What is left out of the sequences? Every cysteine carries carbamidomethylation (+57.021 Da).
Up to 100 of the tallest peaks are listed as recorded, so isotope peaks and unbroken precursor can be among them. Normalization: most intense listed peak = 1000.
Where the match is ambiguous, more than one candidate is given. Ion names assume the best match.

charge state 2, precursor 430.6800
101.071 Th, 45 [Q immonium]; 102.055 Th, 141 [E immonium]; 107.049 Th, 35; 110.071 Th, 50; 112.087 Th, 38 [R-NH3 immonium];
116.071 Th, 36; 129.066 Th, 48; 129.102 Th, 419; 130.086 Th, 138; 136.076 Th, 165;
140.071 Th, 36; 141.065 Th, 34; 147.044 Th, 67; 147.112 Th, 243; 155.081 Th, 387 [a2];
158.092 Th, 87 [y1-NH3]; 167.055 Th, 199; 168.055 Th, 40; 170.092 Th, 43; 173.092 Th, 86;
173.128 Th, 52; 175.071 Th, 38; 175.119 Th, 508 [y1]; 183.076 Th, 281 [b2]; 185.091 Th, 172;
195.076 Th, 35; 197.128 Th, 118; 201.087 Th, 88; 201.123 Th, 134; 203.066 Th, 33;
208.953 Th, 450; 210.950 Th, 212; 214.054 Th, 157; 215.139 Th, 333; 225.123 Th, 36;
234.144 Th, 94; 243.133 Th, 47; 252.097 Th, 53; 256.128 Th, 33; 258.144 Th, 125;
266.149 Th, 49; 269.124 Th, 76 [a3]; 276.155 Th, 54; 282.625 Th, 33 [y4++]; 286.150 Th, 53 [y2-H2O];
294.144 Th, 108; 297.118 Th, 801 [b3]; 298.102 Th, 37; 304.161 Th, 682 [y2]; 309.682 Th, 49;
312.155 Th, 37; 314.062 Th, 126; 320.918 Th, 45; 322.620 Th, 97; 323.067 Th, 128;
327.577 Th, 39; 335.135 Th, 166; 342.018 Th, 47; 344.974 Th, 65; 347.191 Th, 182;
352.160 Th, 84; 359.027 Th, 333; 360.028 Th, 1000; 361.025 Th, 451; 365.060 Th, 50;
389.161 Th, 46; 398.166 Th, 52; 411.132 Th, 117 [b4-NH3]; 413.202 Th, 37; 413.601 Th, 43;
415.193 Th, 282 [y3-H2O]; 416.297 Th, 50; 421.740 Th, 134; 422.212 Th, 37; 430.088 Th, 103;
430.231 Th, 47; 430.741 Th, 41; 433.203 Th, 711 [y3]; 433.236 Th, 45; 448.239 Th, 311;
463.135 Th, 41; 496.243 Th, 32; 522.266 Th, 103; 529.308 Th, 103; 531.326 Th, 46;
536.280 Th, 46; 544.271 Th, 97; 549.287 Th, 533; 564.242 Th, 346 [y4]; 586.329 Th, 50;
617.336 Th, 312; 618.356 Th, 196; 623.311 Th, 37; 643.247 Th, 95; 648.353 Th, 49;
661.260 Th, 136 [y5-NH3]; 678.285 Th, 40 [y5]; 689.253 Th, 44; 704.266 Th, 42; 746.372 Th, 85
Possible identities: {"[-17.0265]-QANMEER": "99%"}
Calculated mass: 859.3494 Da | Explained intensity: 33% | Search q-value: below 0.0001 | Protein: Gelsolin (Gsn, P13020) | Protein positions: 347-353 | Taxon: Mus musculus | Order taken from the database: Q1-A2

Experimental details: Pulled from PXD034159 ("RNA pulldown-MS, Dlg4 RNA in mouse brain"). Source species: Mus musculus. Sample conditions: material: brain lysate; extract: RNA pulldown eluate (biotin elution). The proteins had been digested by trypsin. The instrument in this experiment was Q Exactive HF.